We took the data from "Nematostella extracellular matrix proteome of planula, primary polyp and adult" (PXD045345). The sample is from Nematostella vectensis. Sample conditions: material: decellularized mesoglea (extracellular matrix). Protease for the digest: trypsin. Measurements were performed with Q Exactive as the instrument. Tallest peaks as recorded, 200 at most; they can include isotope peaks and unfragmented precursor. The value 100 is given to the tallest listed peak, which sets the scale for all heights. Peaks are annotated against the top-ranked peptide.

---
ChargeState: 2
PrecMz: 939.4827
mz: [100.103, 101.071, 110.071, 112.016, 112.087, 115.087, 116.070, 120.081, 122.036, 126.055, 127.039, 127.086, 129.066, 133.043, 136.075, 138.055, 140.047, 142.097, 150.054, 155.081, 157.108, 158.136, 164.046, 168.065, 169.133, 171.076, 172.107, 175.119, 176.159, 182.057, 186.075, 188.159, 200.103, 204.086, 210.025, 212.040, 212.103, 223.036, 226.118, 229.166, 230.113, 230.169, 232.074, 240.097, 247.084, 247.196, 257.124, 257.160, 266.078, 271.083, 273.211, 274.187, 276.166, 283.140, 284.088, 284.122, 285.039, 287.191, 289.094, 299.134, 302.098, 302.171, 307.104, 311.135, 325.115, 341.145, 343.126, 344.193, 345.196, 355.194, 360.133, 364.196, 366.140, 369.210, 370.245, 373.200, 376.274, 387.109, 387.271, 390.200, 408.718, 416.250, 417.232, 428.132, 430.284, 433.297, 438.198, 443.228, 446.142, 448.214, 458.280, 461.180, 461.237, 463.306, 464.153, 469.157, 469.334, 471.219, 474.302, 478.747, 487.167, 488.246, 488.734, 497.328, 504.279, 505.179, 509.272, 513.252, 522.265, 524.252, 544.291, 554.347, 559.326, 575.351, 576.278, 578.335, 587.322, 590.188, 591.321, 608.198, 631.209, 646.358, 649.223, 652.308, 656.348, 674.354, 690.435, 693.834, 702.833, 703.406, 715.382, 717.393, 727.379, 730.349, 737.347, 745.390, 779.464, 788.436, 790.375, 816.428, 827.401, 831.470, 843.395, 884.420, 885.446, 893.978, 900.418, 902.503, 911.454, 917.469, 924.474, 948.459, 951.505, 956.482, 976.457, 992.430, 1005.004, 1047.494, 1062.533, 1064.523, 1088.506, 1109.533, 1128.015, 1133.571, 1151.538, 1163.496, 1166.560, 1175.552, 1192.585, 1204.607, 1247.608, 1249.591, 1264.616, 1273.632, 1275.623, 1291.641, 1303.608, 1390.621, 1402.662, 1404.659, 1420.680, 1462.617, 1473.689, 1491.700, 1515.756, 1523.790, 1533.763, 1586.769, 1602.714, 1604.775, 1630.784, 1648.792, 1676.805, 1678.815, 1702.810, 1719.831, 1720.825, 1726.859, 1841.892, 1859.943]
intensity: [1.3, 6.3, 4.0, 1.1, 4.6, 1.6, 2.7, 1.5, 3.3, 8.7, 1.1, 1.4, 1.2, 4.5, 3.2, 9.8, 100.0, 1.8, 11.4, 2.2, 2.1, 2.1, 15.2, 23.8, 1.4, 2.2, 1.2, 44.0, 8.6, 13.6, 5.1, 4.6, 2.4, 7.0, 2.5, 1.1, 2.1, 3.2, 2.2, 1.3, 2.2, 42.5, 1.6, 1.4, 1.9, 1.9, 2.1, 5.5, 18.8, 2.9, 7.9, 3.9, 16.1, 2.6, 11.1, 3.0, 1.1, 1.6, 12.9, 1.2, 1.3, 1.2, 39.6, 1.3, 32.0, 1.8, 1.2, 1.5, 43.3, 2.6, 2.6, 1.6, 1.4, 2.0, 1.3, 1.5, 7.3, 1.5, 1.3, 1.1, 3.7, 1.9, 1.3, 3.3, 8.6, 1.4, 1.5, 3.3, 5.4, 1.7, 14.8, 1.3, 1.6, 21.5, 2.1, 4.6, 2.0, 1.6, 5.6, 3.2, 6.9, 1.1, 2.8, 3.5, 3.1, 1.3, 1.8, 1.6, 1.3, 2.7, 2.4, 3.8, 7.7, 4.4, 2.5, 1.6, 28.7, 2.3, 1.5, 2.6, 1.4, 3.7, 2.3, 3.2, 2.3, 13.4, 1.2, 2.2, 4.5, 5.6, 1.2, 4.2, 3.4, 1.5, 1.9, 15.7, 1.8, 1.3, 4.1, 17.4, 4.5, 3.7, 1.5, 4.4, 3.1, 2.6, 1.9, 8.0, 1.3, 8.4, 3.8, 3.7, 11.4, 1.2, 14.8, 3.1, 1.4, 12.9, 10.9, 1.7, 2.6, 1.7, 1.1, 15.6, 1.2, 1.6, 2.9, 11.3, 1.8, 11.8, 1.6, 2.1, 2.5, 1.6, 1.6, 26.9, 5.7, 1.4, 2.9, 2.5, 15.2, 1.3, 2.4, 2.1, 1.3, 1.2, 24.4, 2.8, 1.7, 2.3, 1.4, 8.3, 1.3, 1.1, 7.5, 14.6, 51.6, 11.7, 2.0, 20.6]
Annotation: immonium Q at 101.071; immonium R-17 at 112.087; immonium C(cam) at 133.043; y1-18 at 157.108; y1 at 175.119; int(SAA-18) at 212.103; int(SAA) at 230.113; intact tag at 230.169; y2-17 at 257.160; y2 at 274.187; int(TSI) at 302.171; b1 at 345.196; int(C[+57.0215]AQ) at 360.133; y3-17 at 370.245; y3 at 387.271; a2 at 430.284; b2 at 458.280; y4 at 474.302; a3 at 559.326; y5 at 575.351; b3 at 587.322; a4 at 646.358; b4-18 at 656.348; b4 at 674.354; y6 at 703.406; a5 at 717.393; b5-18 at 727.379; b5 at 745.390; a6 at 788.436; b6 at 816.428; y7 at 831.470; y8 at 902.503; a7 at 948.459; b7 at 976.457; b8 at 1047.494; y9 at 1062.533; y10 at 1133.571; b9 at 1175.552; y11 at 1204.607; y12-18 at 1273.632; a10 at 1275.623; y12 at 1291.641; b10 at 1303.608; y13-18 at 1402.662; b11 at 1404.659; y13 at 1420.680; b12-18 at 1473.689; b12 at 1491.700; y14-18 at 1515.756; y14 at 1533.763; b13-18 at 1586.769; b13 at 1604.775
Interpretation: [+229.1629]-DLESAAC[+57.0215]AQQTSIVR
Probability correct: 99%
PTMs: a TMT 6/10/11-plex tag on the N-terminus and carbamidomethylation on C7; Molecular formula: C74[13C]4H133N22[15N]O28S; Theoretical neutral mass: 1876.9516 Da; Precursor mass error: -0.4 ppm; Explained intensity: 39%; Cleavages seen: 14 of 14; Observed mass: 1876.951 Da